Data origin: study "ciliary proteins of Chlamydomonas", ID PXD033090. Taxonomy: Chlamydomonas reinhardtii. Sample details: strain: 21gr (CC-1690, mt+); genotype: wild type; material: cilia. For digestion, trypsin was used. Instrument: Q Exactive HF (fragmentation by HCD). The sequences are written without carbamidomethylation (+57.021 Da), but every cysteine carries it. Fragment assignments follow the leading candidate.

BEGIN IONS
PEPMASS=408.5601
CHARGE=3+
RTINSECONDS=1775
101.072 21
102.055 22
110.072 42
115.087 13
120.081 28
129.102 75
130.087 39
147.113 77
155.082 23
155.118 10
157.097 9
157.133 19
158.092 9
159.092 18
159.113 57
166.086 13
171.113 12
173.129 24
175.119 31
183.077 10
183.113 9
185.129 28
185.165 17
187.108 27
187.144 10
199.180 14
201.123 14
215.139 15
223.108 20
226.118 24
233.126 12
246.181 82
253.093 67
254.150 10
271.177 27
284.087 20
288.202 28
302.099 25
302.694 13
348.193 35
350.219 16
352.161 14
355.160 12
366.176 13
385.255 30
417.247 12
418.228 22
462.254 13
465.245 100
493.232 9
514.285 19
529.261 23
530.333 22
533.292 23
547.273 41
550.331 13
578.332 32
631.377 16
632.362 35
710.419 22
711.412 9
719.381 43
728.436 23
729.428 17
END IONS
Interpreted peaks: imm. E at 102.055, imm. H at 110.072, y1-H2O+ at 129.102, y1-NH3+ at 130.087, y1+ at 147.113, a2+ at 185.165, b4++ at 233.126, y2+ at 246.181, int(EGD-H2O) at 284.087, int(EGD) at 302.099, b3+ at 350.219, int(VHD) at 352.161, int(HDI) at 366.176, y4+ at 418.228, b4+ at 465.245, y5-H2O+ at 529.261, y5+ at 547.273, a5+ at 550.331, b5+ at 578.332
Call: LVHDIVEGDVK (0.99)
PTMs: none; Precursor error: +2.2 ppm; Source protein: Radial spoke protein 17 (RSP17, Q27YT8); Organism: Chlamydomonas reinhardtii; Observed mass: 1222.658 Da; Order not fixed by the main ion series: L1-H3, G8-D9